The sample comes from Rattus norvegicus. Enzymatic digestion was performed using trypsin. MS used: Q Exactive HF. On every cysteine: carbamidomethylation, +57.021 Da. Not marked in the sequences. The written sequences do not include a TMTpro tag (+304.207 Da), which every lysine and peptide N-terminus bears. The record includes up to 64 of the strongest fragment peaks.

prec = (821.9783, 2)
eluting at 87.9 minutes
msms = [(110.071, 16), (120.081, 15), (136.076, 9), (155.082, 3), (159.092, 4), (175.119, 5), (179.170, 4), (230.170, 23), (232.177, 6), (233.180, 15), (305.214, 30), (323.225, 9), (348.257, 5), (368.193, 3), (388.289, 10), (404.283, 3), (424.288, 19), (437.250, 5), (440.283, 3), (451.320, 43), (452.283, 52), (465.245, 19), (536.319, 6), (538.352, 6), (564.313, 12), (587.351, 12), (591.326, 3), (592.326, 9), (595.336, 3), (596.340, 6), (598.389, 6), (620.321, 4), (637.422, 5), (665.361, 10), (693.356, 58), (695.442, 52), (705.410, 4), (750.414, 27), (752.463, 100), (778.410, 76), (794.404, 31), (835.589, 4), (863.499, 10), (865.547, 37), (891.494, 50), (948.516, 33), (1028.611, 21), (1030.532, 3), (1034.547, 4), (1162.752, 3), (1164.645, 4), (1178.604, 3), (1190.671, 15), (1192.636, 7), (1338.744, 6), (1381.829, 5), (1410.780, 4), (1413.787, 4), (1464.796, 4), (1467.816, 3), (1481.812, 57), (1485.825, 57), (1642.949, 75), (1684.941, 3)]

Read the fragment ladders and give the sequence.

The precursor at m/z 821.9783 with charge 2+ has a neutral mass of 1641.942 Da.

The y series is read from the C-terminus and starts from water plus a proton (19.018):
y1 451.320: +432.302 = K(+304.21)
y2 598.389: +147.069 = F
y3 695.442: +97.053 = P
y4 752.463: +57.021 = G
y5 865.547: +113.084 = L/I
y6 1028.611: +163.064 = Y
Between the last y ion and the whole peptide (MH+): 614.34 = tentatively F + Y, after taking off the terminal +304.21, order unknown

b fragments, read from the N-terminus, starting with one proton (1.007):
b1 452.283: +451.276 = F with the terminal +304.21
b3 778.410: +326.127 = tentatively Y + Y
b4 891.494: +113.084 = L/I
b5 948.516: +57.022 = G
b7 1192.636: +244.120 = tentatively F + P, or L/I + M, order unknown
Beyond the last b ion, up to the whole peptide (MH+, less water): 432.30 = K(+304.21)

The complement of y 1028.611 lies 163.06 from b 452.283: Y

Peptide: FYYLGPFK | calculated mass: 1641.942 Da. The mass differences alone cannot distinguish L from I.

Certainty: very strong
Annotated peaks: F immonium (120.081), Y immonium (136.076), int(GP) (155.082), intact tag (305.214), a1 (424.288), y1 (451.320), b1 (452.283), a2 (587.351), y7(2+) (596.340), y2 (598.389), y3 (695.442), a3 (750.414), y4 (752.463), b3 (778.410), a4 (863.499), y5 (865.547), b4 (891.494), b5 (948.516), y6 (1028.611), a7 (1164.645), b7 (1192.636), parent (1642.949)